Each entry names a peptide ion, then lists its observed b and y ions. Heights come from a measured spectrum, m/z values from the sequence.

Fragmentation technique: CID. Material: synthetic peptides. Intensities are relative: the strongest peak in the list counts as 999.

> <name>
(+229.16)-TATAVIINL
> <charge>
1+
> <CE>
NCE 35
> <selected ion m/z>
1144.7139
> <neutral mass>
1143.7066
[402.26, 30] "b2"
[503.30, 100] "b3"
[574.34, 270] "b4"
[673.41, 659] "b5"
[786.49, 999] "b6"
[899.58, 899] "b7"
[1013.62, 519] "b8"

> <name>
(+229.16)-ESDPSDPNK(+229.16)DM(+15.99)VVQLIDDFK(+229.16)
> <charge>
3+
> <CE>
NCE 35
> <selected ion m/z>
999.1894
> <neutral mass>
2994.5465
[359.21, 31] "b1"
[376.28, 47] "y1"
[446.24, 31] "b2"
[523.34, 219] "y2"
[561.27, 515] "b3"
[638.37, 125] "y3"
[714.87, 16] "b9 2+"
[745.36, 16] "b5"
[753.40, 94] "y4"
[772.39, 156] "b10 2+"
[845.90, 47] "b11 2+"
[860.38, 718] "b6"
[866.48, 62] "y5"
[895.44, 47] "b12 2+"
[944.97, 62] "b13 2+"
[963.04, 62] "y12 2+"
[979.57, 109] "y6"
[1009.00, 31] "b14 2+"
[1065.54, 78] "b15 2+"
[1068.59, 999] "y14 2+"
[1071.48, 16] "b8"
[1107.62, 47] "y7"
[1122.09, 31] "b16 2+"
[1126.11, 16] "y15 2+"
[1179.60, 140] "b17 2+"
[1206.69, 47] "y8"
[1218.15, 562] "y17 2+"
[1237.11, 203] "b18 2+"
[1310.65, 31] "b19 2+"
[1319.18, 31] "y19 2+"
[1452.80, 62] "y10"

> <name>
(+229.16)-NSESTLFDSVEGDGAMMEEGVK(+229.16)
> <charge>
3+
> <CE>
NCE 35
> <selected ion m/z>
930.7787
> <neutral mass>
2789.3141
[331.21, 12] "y4 2+"
[344.21, 71] "b1"
[376.28, 999] "y1"
[431.25, 24] "b2"
[475.34, 167] "y2"
[526.77, 83] "y7 2+"
[532.37, 357] "y3"
[560.29, 71] "b3"
[562.29, 24] "y8 2+"
[590.80, 24] "y9 2+"
[647.32, 190] "b4"
[648.31, 83] "y10 2+"
[661.41, 202] "y4"
[676.82, 59] "y11 2+"
[741.34, 24] "y12 2+"
[748.37, 107] "b5"
[790.45, 250] "y5"
[861.45, 476] "b6"
[891.91, 48] "y15 2+"
[1008.52, 274] "b7"
[1021.98, 24] "y17 2+"
[1052.53, 250] "y7"
[1072.51, 48] "y18 2+"
[1116.02, 48] "y19 2+"
[1123.57, 155] "y8"
[1180.59, 71] "y9"
[1210.58, 83] "b9"
[1309.65, 214] "b10"
[1352.64, 59] "y11"
[1438.69, 155] "b11"
[1481.68, 24] "y12"
[1495.71, 24] "b12"
[1610.74, 48] "b13"
[1667.78, 24] "y14"
[1738.80, 71] "b15"
[1869.84, 36] "b16"

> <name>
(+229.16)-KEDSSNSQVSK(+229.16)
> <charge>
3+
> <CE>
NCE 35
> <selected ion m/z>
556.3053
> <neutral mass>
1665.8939
[345.72, 40] "y4 2+"
[376.28, 180] "y1"
[388.70, 30] "b5 2+"
[389.24, 60] "y5 2+"
[445.72, 30] "b6 2+"
[446.26, 40] "y6 2+"
[463.31, 799] "y2"
[487.31, 20] "b2"
[489.24, 140] "b7 2+"
[533.29, 60] "y8 2+"
[562.38, 180] "y3"
[602.80, 999] "b9 2+"
[646.32, 130] "b10 2+"
[689.37, 40] "b4"
[690.43, 50] "y4"
[776.40, 30] "b5"
[777.47, 30] "y5"
[890.44, 60] "b6"
[891.51, 10] "y6"
[977.47, 10] "b7"

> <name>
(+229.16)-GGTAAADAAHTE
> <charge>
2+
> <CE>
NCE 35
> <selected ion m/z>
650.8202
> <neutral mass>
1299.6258
[249.11, 20] "y2"
[386.17, 170] "y3"
[393.17, 20] "y8 2+"
[445.26, 10] "b3"
[457.20, 40] "y4"
[479.22, 20] "y10 2+"
[507.73, 30] "y11 2+"
[516.30, 50] "b4"
[526.77, 879] "b10 2+"
[528.24, 370] "y5"
[577.29, 999] "b11 2+"
[587.34, 160] "b5"
[643.27, 589] "y6"
[658.37, 30] "b6"
[714.31, 10] "y7"
[773.40, 490] "b7"
[785.34, 10] "y8"
[844.44, 170] "b8"
[915.47, 829] "b9"
[1052.53, 40] "b10"

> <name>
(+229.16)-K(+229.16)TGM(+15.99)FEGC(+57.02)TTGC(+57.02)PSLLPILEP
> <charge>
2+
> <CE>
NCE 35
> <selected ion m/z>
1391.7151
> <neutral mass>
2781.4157
[568.33, 60] "y5"
[587.43, 20] "b1"
[681.42, 20] "y6"
[794.50, 10] "y7"
[822.91, 10] "b11 2+"
[892.53, 10] "b4"
[902.93, 90] "b12 2+"
[978.59, 40] "y9"
[994.97, 80] "b14 2+"
[1039.60, 10] "b5"
[1051.51, 270] "b15 2+"
[1108.05, 999] "b16 2+"
[1156.58, 50] "b17 2+"
[1168.64, 40] "b6"
[1213.12, 220] "b18 2+"
[1225.67, 10] "b7"
[1269.66, 220] "b19 2+"
[1296.69, 20] "y12"
[1334.18, 729] "b20 2+"
[1486.74, 10] "b9"
[1587.79, 20] "b10"
[1644.81, 10] "b11"
[1804.84, 90] "b12"

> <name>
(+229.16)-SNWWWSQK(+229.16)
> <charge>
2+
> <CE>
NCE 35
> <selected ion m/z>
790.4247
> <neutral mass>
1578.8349
[317.20, 140] "b1"
[376.28, 649] "y1"
[389.23, 10] "y4 2+"
[431.25, 370] "b2"
[504.33, 220] "y2"
[591.37, 979] "y3"
[617.32, 759] "b3"
[632.33, 20] "y7 2+"
[777.45, 999] "y4"
[803.40, 599] "b4"
[963.52, 869] "y5"
[989.48, 430] "b5"
[1076.52, 220] "b6"
[1149.60, 270] "y6"
[1204.57, 360] "b7"
[1263.65, 180] "y7"

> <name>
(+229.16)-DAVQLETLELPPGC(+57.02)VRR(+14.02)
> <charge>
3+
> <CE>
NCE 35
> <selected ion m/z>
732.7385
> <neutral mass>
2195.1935
[302.67, 20] "y4 2+"
[331.18, 40] "y5 2+"
[345.20, 80] "b1"
[379.71, 90] "y6 2+"
[416.23, 60] "b2"
[428.23, 420] "y7 2+"
[444.30, 30] "y3"
[484.78, 999] "y8 2+"
[515.30, 180] "b3"
[549.30, 30] "y9 2+"
[604.33, 40] "y4"
[605.84, 90] "y10 2+"
[643.36, 480] "b4"
[656.36, 420] "y11 2+"
[661.36, 30] "y5"
[720.89, 130] "y12 2+"
[756.45, 250] "b5"
[758.41, 90] "y6"
[777.43, 60] "y13 2+"
[841.46, 70] "y14 2+"
[855.46, 460] "y7"
[885.49, 380] "b6"
[890.99, 100] "y15 2+"
[926.51, 320] "y16 2+"
[968.55, 260] "y8"
[986.54, 170] "b7"
[1004.54, 340] "b16 2+"
[1097.59, 10] "y9"
[1099.62, 70] "b8"
[1210.67, 20] "y10"
[1228.66, 300] "b9"
[1311.72, 30] "y11"
[1341.75, 110] "b10"

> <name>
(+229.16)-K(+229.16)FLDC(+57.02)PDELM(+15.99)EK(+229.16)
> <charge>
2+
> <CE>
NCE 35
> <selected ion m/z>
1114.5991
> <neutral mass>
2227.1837
[376.28, 120] "y1"
[505.32, 40] "y2"
[587.43, 120] "b1"
[652.35, 30] "y3"
[667.86, 40] "b7 2+"
[732.38, 20] "b8 2+"
[734.50, 50] "b2"
[765.44, 30] "y4"
[788.93, 30] "b9 2+"
[847.58, 130] "b3"
[862.44, 20] "b10 2+"
[894.48, 200] "y5"
[926.96, 60] "b11 2+"
[962.61, 999] "b4"
[1106.56, 10] "y7"
[1122.64, 30] "b5"
[1266.59, 609] "y8"
[1334.72, 310] "b7"
[1381.62, 60] "y9"
[1463.76, 90] "b8"
[1494.70, 60] "y10"
[1576.84, 40] "b9"
[1641.77, 50] "y11"
[1723.88, 40] "b10"
[1852.92, 10] "b11"

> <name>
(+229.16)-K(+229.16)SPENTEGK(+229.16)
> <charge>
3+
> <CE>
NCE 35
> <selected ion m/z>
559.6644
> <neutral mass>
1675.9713
[294.22, 105] "b1 2+"
[337.73, 184] "b2 2+"
[376.28, 131] "y1"
[389.22, 53] "y5 2+"
[433.30, 762] "y2"
[450.78, 999] "b4 2+"
[453.74, 26] "y6 2+"
[502.27, 79] "y7 2+"
[507.80, 683] "b5 2+"
[545.78, 394] "y8 2+"
[587.43, 131] "b1"
[622.85, 710] "b7 2+"
[651.36, 79] "b8 2+"
[663.39, 263] "y4"
[674.46, 105] "b2"
[777.43, 368] "y5"
[900.56, 53] "b4"
[1003.53, 131] "y7"
[1014.60, 26] "b5"
[1090.56, 79] "y8"

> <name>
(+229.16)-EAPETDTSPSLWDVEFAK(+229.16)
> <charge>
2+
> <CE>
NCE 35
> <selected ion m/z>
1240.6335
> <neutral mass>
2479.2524
[359.21, 80] "b1"
[376.28, 90] "y1"
[430.25, 400] "b2"
[447.31, 140] "y2"
[527.30, 20] "b3"
[594.38, 280] "y3"
[656.35, 310] "b4"
[723.42, 250] "y4"
[757.39, 110] "b5"
[804.93, 20] "y12 2+"
[822.49, 889] "y5"
[872.42, 999] "b6"
[937.52, 450] "y6"
[973.47, 220] "b7"
[1026.01, 60] "y16 2+"
[1060.50, 509] "b8"
[1061.53, 340] "y17 2+"
[1123.60, 380] "y7"
[1244.58, 20] "b10"
[1323.71, 70] "y9"
[1357.67, 240] "b11"
[1420.77, 899] "y10"
[1507.80, 270] "y11"
[1543.75, 240] "b12"
[1608.85, 789] "y12"
[1658.77, 539] "b13"
[1723.87, 160] "y13"
[1757.84, 100] "b14"
[1824.92, 100] "y14"
[1886.89, 130] "b15"

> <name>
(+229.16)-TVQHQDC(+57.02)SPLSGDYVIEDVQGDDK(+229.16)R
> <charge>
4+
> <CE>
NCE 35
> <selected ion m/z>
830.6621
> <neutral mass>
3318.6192
[266.69, 90] "y2 2+"
[273.82, 30] "y5 3+"
[316.51, 20] "y6 3+"
[324.21, 50] "y3 2+"
[331.22, 40] "b1"
[348.21, 60] "b4 2+"
[381.72, 10] "y4 2+"
[387.87, 10] "y8 3+"
[412.23, 210] "b5 2+"
[430.29, 100] "b2"
[430.89, 30] "y9 3+"
[469.75, 490] "b6 2+"
[474.26, 50] "y6 2+"
[501.61, 50] "y11 3+"
[523.79, 220] "y7 2+"
[532.38, 210] "y2"
[549.76, 140] "b7 2+"
[555.96, 60] "y12 3+"
[558.34, 190] "b3"
[581.31, 70] "y8 2+"
[593.28, 330] "b8 2+"
[594.30, 50] "y13 3+"
[613.31, 10] "y14 3+"
[641.81, 60] "b9 2+"
[645.83, 80] "y9 2+"
[647.40, 70] "y3"
[680.01, 20] "y16 3+"
[695.40, 300] "b4"
[698.35, 210] "b10 2+"
[702.37, 210] "y10 2+"
[712.37, 220] "y17 3+"
[741.86, 210] "b11 2+"
[751.90, 130] "y11 2+"
[762.43, 140] "y4"
[770.37, 100] "b12 2+"
[794.72, 280] "y19 3+"
[819.45, 280] "y5"
[823.46, 70] "b5"
[833.44, 70] "y12 2+"
[875.75, 210] "y21 3+"
[909.42, 150] "b14 2+"
[919.46, 410] "y14 2+"
[921.43, 130] "y22 3+"
[938.49, 60] "b6"
[947.51, 60] "y6"
[958.95, 80] "b15 2+"
[962.98, 480] "y15 2+"
[964.12, 310] "y23 3+"
[997.14, 70] "y24 3+"
[1019.52, 160] "y16 2+"
[1046.58, 110] "y7"
[1049.18, 170] "b24 3+"
[1068.04, 999] "y17 2+"
[1080.02, 60] "b17 2+"
[1111.56, 310] "y18 2+"
[1137.53, 110] "b18 2+"
[1161.61, 30] "y8"
[1185.55, 100] "b8"
[1187.07, 50] "b19 2+"
[1191.58, 190] "y19 2+"
[1249.09, 210] "y20 2+"
[1251.09, 20] "b20 2+"
[1282.60, 20] "b9"
[1313.12, 20] "y21 2+"
[1337.12, 20] "b22 2+"
[1381.65, 20] "y22 2+"
[1394.63, 110] "b23 2+"
[1395.69, 60] "b10"
[1495.21, 20] "y24 2+"
[1502.80, 50] "y11"

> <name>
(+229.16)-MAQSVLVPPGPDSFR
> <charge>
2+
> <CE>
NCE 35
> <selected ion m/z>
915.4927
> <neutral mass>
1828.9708
[361.21, 40] "b1"
[409.22, 80] "y3"
[432.25, 30] "b2"
[560.31, 80] "b3"
[647.34, 90] "b4"
[678.32, 80] "y6"
[746.41, 180] "b5"
[775.37, 40] "y7"
[859.49, 440] "b6"
[872.43, 999] "y8"
[958.56, 749] "b7"
[971.49, 90] "y9"
[1084.58, 140] "y10"
[1183.65, 50] "y11"
[1270.68, 70] "y12"
[1398.74, 10] "y13"
[1469.77, 30] "y14"

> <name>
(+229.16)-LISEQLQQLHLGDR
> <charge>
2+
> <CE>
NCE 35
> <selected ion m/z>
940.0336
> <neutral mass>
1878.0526
[343.25, 687] "b1"
[347.17, 31] "y3"
[456.34, 437] "b2"
[460.25, 62] "y4"
[540.30, 31] "y9 2+"
[543.37, 125] "b3"
[597.31, 343] "y5"
[604.33, 62] "y10 2+"
[668.85, 62] "y11 2+"
[672.41, 562] "b4"
[710.39, 656] "y6"
[712.37, 94] "y12 2+"
[766.95, 250] "b11 2+"
[768.91, 406] "y13 2+"
[795.46, 156] "b12 2+"
[800.47, 531] "b5"
[838.45, 500] "y7"
[852.98, 406] "b13 2+"
[913.56, 999] "b6"
[966.51, 500] "y8"
[1041.61, 375] "b7"
[1079.60, 406] "y9"
[1169.67, 187] "b8"
[1207.65, 656] "y10"
[1282.76, 343] "b9"
[1336.70, 312] "y11"
[1419.82, 125] "b10"
[1423.73, 718] "y12"
[1532.90, 62] "b11"
[1536.81, 531] "y13"
[1704.95, 312] "b13"